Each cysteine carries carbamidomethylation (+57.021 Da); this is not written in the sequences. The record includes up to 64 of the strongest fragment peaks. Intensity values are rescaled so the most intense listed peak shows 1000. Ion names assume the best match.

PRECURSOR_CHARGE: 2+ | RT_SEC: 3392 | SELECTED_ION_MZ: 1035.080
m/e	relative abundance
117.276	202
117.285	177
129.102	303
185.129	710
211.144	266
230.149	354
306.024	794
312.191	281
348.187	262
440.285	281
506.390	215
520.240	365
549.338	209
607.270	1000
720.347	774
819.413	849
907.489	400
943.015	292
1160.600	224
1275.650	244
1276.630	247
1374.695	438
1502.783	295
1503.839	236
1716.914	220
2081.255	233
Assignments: 348.187 = y(3); 520.240 = y(5); 607.270 = y(6); 720.347 = y(7); 819.413 = y(8); 1160.600 = y(11); 1275.650 = y(12); 1374.695 = y(13); 1502.783 = y(14); 1716.914 = y(16); 907.489 = y(17)++; 943.015 = y(18)++; 185.129 = b(2); 129.102 = y(1)-H2O; 549.338 = b(6)-H2O; 211.144 = int. PL; 230.149 = int. TK; 312.191 = int. PLT; 440.285 = int. PLTK
Leading candidate: IAAPLTKVDEIVVLSGDNSK (secure, 99%)
Calculated mass: 2068.1416 Da
Matched intensity: 79%
Cleavages seen: 12 of 19
Protein: Flotillin-2 (FLOT2, Q14254)
Precursor neutral mass: 2068.145 Da
Stretches of unproven order: I1-A2, L5-T6, E10-V12, G16-D17, N18-K20

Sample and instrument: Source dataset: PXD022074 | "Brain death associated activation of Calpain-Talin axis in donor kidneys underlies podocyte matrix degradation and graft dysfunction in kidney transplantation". The origin of the sample is Homo sapiens. Recorded for this sample: run type: fraction series; material: kidney cortex biopsy, pooled; fraction: gel slice 14. Digestion protease: trypsin. Analysis was carried out on Q Exactive HF.